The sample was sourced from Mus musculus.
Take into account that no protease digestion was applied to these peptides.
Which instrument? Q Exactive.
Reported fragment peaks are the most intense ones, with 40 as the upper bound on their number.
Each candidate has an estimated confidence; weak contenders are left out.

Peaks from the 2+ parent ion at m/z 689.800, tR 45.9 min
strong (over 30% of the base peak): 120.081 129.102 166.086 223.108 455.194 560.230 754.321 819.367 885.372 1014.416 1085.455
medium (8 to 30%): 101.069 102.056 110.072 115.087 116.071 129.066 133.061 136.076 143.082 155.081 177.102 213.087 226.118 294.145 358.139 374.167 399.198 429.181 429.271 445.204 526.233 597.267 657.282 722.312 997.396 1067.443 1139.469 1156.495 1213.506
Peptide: DSKNDPPMEAAGF (very high, 99%)
Modified residues: none | Elemental formula: C58H87N15O22S | Monoisotopic mass: 1377.5871 Da | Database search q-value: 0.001 | Protein: Elongation factor 1-alpha 1 (Eef1a1, P10126) | Residues: 328-340 | Species: Mus musculus | Order taken from the database: D1-N4, P7-M8
Labelled peaks:
imm E 102.056
AA-CO internal 115.087
imm F 120.081
AG internal 129.066
AA internal 143.082
y1 166.086
DP internal 213.087
y2 223.108
y3 294.145
PMEA internal 429.181
b4 445.204
PPME internal 455.194
PPMEA internal 526.233
b5 560.230
PPMEAA internal 597.267
b6 657.282
y7 722.312
y8 819.367
b8 885.372
b9-NH3 997.396
b9 1014.416
b10-H2O 1067.443
b10 1085.455
b11-NH3 1139.469
b11 1156.495
b12 1213.506